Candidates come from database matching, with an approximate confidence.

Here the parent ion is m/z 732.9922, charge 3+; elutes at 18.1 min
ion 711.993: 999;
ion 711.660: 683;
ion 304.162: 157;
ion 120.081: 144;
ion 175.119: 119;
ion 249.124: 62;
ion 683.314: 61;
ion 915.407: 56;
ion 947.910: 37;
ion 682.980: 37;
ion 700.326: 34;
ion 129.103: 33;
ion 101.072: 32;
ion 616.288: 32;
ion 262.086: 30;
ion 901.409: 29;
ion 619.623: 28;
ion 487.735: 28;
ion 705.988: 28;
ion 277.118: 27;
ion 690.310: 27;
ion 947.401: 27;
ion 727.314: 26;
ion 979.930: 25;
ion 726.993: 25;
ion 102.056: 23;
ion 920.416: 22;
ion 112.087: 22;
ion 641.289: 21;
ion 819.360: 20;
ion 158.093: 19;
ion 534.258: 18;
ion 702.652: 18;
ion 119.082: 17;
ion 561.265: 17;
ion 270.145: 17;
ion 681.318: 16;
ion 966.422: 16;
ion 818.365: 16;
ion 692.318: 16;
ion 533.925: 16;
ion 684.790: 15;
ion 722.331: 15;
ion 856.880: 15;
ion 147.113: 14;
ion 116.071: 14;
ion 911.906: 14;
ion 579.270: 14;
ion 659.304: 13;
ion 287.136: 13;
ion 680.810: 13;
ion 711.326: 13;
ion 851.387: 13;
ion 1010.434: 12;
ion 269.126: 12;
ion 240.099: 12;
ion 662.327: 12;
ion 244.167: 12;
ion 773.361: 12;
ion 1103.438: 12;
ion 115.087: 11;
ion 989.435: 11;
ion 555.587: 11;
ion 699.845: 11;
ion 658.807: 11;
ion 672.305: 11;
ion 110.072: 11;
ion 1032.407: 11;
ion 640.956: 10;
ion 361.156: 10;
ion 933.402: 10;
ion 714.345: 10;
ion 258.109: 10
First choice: FEQERM[Oxidation]EQERQEQEER [0.99]
Chemical formula: C87H137N29O36S
Calculated monoisotopic mass: 2195.9502 Da
Matched intensity: 75%
Bond coverage: 8 of 15
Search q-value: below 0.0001
From protein: Drebrin (DBN1, Q16643)
Measured neutral mass: 2195.955 Da
Residues whose order the peaks leave open: F1-E2, Q3-M6, Q8-E9, Q11-E12, Q13-E14
Assigned peaks: imm Q 101.07 | imm E 102.06 | imm R-NH3 112.09 | imm F 120.08 | y1-NH3 158.09 | y1 175.12 | a2 249.12 | b2 277.12 | y2-NH3 287.14 | y2 304.16 | y7^2 487.74 | y4 561.27 | y9^2 616.29 | y14^3 640.96 | y14^3 13C 641.29 | b5-H2O 672.31 | y10^2 680.81 | y10^2 13C 681.32 | p-CH4SO^3 711.66 | p-CH4SO^3 13C 711.99 | p-H2O^3 726.99 | p-NH3^3 727.31 | b6-CH4SO 773.36 | y6 818.37 | b14^2 947.40 | b14^2 13C 947.91

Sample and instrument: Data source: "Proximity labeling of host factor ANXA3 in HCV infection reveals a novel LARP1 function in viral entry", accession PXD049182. Sample conditions: organism: Homo sapiens; hepatitis C virus; strain: Huh7.5; material: cell lysate streptavidin pull-down; extract: biotinylated proteins, streptavidin enrichment, in-gel trypsin digest. Proteins were proteolysed with trypsin. The spectra come from Q Exactive, and fragmentation was by HCD.